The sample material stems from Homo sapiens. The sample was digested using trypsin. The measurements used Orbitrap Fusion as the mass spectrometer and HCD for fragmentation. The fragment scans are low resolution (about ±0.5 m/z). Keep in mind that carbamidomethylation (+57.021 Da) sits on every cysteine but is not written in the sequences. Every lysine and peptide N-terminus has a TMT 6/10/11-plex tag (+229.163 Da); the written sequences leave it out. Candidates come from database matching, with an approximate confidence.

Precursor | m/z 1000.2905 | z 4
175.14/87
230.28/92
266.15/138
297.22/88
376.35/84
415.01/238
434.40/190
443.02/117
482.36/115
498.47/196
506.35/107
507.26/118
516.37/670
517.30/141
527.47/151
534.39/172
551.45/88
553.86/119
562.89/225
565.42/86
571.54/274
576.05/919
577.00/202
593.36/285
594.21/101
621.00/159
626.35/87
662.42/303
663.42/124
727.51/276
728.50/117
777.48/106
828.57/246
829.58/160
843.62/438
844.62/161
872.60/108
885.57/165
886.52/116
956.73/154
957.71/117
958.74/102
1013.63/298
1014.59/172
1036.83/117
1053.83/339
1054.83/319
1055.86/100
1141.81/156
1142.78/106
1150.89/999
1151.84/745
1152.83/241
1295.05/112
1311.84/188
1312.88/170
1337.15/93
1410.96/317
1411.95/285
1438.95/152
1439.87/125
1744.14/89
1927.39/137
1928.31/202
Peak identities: y11 (1150.89) | y11 2+ (576.05) | y11 isotope (1151.84) | b3 (516.37) | y8 (843.62) | y10 (1053.83) | b12 (1410.96) | b8 (1013.63) | b12 isotope (1411.95) | b5 (727.51) | b9 2+ (571.54) | b6 (828.57) | b6 2+ (415.01) | b11 (1311.84) | b8 isotope (1014.59) | b11 isotope (1312.88) | b7 (885.57) | y8 isotope (844.62) | b6 isotope (829.58) | b10 2+ (621.00) | b9 (1141.81) | y9 (956.73) | y10 2+ (527.47) | b3 isotope (517.30) | b18 2+ (1036.83) | y9 isotope (957.71) | b5 isotope (728.50) | b7 isotope (886.52) | y25 2+ (1295.05) | b9 isotope (1142.78) | y1 (175.14)
Matches:
#1 QGTPNTGQQVAVPDLAHQPSPPVNGQPPLGSLQALVR [very likely, 90%]
Mods: only the fixed ones
Mass error: -0.2 ppm
Neutral mass: 3997.133 Da
Residues whose order the peaks leave open: Q1-T3, P4-N5, P13-Q18, P19-Q26, G30-V36